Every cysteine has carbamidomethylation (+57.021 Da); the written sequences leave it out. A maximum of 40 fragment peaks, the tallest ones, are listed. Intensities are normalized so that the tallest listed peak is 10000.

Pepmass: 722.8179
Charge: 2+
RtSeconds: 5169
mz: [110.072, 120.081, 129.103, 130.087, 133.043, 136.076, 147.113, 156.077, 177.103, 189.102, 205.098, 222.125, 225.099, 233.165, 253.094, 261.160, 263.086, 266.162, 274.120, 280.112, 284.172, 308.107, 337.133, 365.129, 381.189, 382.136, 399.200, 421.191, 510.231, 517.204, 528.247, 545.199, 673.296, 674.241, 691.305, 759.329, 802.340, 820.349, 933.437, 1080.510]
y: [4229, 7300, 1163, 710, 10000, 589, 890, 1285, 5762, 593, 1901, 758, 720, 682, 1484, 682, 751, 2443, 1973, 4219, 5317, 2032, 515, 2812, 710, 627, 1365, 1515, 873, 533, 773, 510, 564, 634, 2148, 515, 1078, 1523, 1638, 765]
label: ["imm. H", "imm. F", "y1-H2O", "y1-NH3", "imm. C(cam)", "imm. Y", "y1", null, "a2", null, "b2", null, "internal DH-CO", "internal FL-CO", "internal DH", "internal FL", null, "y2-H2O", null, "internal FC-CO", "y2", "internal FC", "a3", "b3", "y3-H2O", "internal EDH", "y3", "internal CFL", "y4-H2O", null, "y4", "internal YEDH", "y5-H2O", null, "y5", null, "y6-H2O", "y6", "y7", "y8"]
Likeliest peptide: GFCFLEYEDHK [secure, 99%]
PTMs: only the fixed ones
Formula: C66H89N15O20S
Monoisotopic mass: 1443.6129 Da
Error: +5.8 ppm
Residues the ladder does not order: G1-F2

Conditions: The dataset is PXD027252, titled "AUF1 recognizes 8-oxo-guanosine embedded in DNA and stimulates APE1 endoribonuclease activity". Species of origin: Homo sapiens. The digest was prepared with trypsin. Fragmentation by HCD; spectra measured on Q Exactive.